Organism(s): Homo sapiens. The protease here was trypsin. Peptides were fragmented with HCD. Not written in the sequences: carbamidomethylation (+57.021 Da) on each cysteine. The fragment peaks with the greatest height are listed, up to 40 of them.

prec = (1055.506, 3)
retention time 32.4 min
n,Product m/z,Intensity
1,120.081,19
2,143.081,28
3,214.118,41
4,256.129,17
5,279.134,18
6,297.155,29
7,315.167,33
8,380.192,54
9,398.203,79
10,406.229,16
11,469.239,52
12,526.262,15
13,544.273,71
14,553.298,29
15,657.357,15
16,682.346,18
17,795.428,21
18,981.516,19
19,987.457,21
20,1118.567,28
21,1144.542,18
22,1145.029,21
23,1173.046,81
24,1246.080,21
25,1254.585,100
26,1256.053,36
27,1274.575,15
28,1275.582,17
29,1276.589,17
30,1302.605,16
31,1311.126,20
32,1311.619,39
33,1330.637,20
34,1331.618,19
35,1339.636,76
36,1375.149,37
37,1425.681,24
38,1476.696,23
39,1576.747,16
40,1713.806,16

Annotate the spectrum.
- 120.081: F immonium
- 143.081: b1
- 214.118: b2
- 297.155: b3-H2O
- 315.167: b3
- 398.203: b4-H2O
- 406.229: y4
- 469.239: b5-H2O
- 526.262: b6-H2O
- 544.273: b6
- 553.298: y5
- 657.357: b7
- 682.346: y6
- 795.428: y7
- 981.516: y8
- 987.457: y16^2+
- 1118.567: y9
- 1144.542: y19^2+
- 1173.046: y20^2+
- 1246.080: y21-NH3^2+
- 1254.585: y21^2+
- 1302.605: y22-NH3^2+
- 1311.126: y22^2+
- 1311.619: y22^2+ isotope
- 1330.637: y23-H2O^2+
- 1339.636: y23^2+
- 1375.149: y24^2+
- 1425.681: y25^2+
- 1576.747: y13
- 1713.806: y14

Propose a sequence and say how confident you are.
[+43.0058]-VATTAGLYGSNLMEHTEIDHWLEFSATK
Assignment confidence: near certain

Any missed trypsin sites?
The peptide contains none.

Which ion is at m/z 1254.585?
It is y21^2+ at m/z 1254.585: the last 21 residues (YGSNLMEHTEIDHWLEFSATK), charge 2+.

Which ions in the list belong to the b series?
b1, b2, b3, b6 and b7.

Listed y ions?
y4, y5, y6, y7, y8, y9, y13, y14, y16, y19, y20, y21, y22, y23, y24 and y25.